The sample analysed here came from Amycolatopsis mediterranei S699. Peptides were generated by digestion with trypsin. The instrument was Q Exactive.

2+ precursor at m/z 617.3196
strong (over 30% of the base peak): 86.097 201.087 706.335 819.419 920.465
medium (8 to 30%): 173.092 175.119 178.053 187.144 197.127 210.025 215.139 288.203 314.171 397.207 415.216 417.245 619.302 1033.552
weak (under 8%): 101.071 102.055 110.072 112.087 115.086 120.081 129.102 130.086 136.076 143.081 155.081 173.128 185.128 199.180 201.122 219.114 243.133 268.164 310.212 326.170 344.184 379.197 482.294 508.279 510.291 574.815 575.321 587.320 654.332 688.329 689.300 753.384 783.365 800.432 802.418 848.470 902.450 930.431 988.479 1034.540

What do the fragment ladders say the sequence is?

The precursor m/z of 617.3196 at charge 2+ translates to a neutral mass of 1232.625 Da.

Here is the y series, read from the C-terminus and starting from water plus a proton (19.018):
y1 175.119: +156.101 = R
y2 288.203: +113.084 = L/I
y3 417.245: +129.042 = E
y5 619.302: +202.057 = perhaps D + S (order unknown)
y6 706.335: +87.033 = S
y7 819.419: +113.084 = L/I
y8 920.465: +101.046 = T
y9 1033.552: +113.087 = L/I
Intact peptide (MH+) less the final y ion: 200.08 = perhaps A + E (order unknown)

b series from the N-terminal end, starting value H+ (1.007):
b2 201.087: +200.080 = perhaps A + E (order unknown)
b3 314.171: +113.084 = L/I
b4 415.216: +101.045 = T

So far the sequence reads <200.080>LTLS<202.057>ELR, with masses in place of the unread parts. Any L could be I.

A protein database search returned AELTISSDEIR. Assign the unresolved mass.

AE accounts for the 200.080 gap (calc. 200.080).
SD accounts for the 202.057 gap (calc. 202.059).
The whole peptide comes to 1232.625 Da, against 1232.625 measured.

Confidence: confident, 99%
Peak annotations: {"y1": 175.119, "y2": 288.203, "y3": 417.245, "y5": 619.302, "y6": 706.335, "y7": 819.419, "y8": 920.465, "y9": 1033.552, "b2": 201.087, "b3": 314.171, "b4": 415.216, "y6-H2O": 688.329, "y8-H2O": 902.450, "y9-H2O++": 508.279, "b4-H2O": 397.207, "b5-H2O": 510.291, "a2": 173.092, "int(IS-CO)": 173.128, "int(LT-CO)": 187.144, "int(LT-H2O)": 197.127, "int(IS)": 201.122, "int(LT)": 215.139, "int(EL)": 243.133, "int(ELT-H2O)": 326.170, "int(ELT)": 344.184, "imm L/I": 86.097, "imm E": 102.055, "imm R-NH3": 112.087}